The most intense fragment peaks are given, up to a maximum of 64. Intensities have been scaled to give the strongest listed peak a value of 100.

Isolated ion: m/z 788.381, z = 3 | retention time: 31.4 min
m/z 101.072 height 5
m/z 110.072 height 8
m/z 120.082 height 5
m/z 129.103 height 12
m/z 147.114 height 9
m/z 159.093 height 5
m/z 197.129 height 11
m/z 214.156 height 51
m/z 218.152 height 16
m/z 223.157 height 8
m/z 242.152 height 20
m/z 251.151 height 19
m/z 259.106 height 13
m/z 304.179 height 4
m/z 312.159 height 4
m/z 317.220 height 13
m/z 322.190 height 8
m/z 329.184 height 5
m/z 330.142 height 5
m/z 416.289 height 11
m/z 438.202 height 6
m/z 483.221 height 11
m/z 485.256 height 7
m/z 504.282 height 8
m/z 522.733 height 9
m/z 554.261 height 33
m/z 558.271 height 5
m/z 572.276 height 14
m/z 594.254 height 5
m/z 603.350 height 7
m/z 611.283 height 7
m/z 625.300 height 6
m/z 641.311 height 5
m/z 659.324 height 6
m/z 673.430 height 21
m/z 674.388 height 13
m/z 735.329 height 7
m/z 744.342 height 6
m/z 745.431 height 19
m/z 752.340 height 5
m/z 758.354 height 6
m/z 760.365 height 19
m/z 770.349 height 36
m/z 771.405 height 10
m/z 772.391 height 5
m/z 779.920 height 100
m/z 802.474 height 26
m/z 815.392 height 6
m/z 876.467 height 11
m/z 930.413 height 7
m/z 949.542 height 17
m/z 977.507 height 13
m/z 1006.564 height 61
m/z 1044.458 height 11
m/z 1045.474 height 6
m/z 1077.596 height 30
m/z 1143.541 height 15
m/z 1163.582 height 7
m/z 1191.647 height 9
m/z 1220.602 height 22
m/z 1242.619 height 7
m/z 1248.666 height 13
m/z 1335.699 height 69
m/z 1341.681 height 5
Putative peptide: TGRNEWAN[Deamidated]NVGGETMAAVIESR - probable
Modified residues: deamidation on N8
Elemental formula: C97H155N31O36S
Intensity explained: 16%
From protein: Aldehyde ferredoxin oxidoreductase (C3Y92_00790, A0A4V0YQC8)
Position in protein: 265-286
Measured neutral mass: 2362.121 Da
Order not fixed by the main ion series: T1-E5, G12-T14, I19-R22
Assigned peaks: 159.093 Imm-W, 329.184 y6-NH3++, 504.282 y4+, 522.733 b9++, 558.271 b5+, 603.350 y5+, 674.388 y6+, 735.329 b14-H2O++, 744.342 b6+, 745.431 y7+, 815.392 b7+, 876.467 y8+, 930.413 b8+, 1044.458 b9+, 1163.582 y11+, 1220.602 y12+

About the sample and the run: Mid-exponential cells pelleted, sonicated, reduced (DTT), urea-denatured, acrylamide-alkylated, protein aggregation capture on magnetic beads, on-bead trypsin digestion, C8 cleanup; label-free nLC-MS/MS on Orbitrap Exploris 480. Sample conditions: material: cells; genotype: wild type; treatment: electron donor: ethanol; dose: 20 mM; medium: sulfate basal medium with cobalt and vitamin B12; time: mid-exponential phase. The peptides come from proteins digested with trypsin. Fragment spectra were generated by HCD and measured on Orbitrap Exploris 480.